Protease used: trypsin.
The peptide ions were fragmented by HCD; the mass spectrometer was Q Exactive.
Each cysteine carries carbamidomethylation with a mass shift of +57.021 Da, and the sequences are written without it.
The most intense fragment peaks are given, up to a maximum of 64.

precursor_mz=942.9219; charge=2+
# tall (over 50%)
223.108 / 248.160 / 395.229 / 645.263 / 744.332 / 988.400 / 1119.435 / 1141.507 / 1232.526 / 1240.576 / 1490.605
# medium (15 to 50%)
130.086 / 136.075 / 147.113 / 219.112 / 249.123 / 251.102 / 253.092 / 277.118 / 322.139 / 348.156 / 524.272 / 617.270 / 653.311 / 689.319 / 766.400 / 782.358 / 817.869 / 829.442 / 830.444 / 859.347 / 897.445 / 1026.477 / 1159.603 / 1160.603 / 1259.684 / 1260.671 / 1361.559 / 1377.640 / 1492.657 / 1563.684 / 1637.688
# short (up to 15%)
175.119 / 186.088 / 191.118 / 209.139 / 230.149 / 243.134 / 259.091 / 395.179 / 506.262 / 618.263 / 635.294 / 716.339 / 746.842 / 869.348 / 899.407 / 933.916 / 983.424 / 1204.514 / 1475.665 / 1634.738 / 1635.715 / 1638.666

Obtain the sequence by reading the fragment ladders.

Since the precursor at m/z 942.9219 has charge 2+, its neutral mass is 1883.829 Da.

y ladder, starting at 19.018 for water plus a proton, read from the C-terminus:
y1 147.113: +128.095 = K
y2 248.160: +101.047 = T
y3 395.229: +147.069 = F
y4 524.272: +129.043 = E
y5 653.311: +129.039 = E
y6 766.400: +113.089 = L/I
y7 897.445: +131.045 = M
y8 1026.477: +129.032 = E
y9 1141.507: +115.030 = D
y10 1240.576: +99.069 = V
y11 1377.640: +137.064 = H
y12 1492.657: +115.017 = D
y13 1563.684: +71.027 = A
y14 1634.738: +71.054 = A
Delta (MH+ - last y): 250.10 = possibly S + Y

b series, N-terminal residue first, counted from a proton (1.007):
b2 251.102: +250.095 = possibly S + Y
b3 322.139: +71.037 = A
b(n) 645.263: +323.124 = possibly H + W
b(n) 744.332: +99.069 = V
b(n) 859.347: +115.015 = D
b(n) 988.400: +129.053 = E
b(n) 1119.435: +131.035 = M
b(n) 1232.526: +113.091 = L/I
b(n) 1361.559: +129.033 = E
b(n) 1490.605: +129.046 = E
b(n) 1637.688: +147.083 = F
Going from the last b ion to the whole peptide (MH+ minus water): 229.14 = possibly K + T

Result: [250.095]AADHVDEMLEEFTK, incomplete where a mass is shown. L is written for L/I.

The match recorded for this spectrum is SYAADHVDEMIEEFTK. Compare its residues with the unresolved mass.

SY accounts for the 250.095 gap (calc. 250.095).
Total: 1883.825 Da calculated, 1883.829 Da from the precursor.

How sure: very high
Peak labels: y1-NH3 130.086 | immonium Y 136.075 | y1 147.113 | a2 223.108 | y2-H2O 230.149 | int(IE) 243.134 | y2 248.160 | int(FT) 249.123 | b2 251.102 | int(DH) 253.092 | int(EE) 259.091 | int(EF) 277.118 | b3 322.139 | y3 395.229 | y4-H2O 506.262 | y4 524.272 | a6 617.270 | y5-H2O 635.294 | b6 645.263 | y5 653.311 | y11++ 689.319 | a7 716.339 | b7 744.332 | y12++ 746.842 | y6 766.400 | y13++ 782.358 | y14++ 817.869 | b8 859.347 | y7 897.445 | y15++ 899.407 | precursor-H2O++ 933.916 | b9 988.400 | y8 1026.477 | b10 1119.435 | y9 1141.507 | b11 1232.526 | y10 1240.576 | b12 1361.559 | y11 1377.640 | b13 1490.605 | y12 1492.657 | y13 1563.684 | y14 1634.738 | b14 1637.688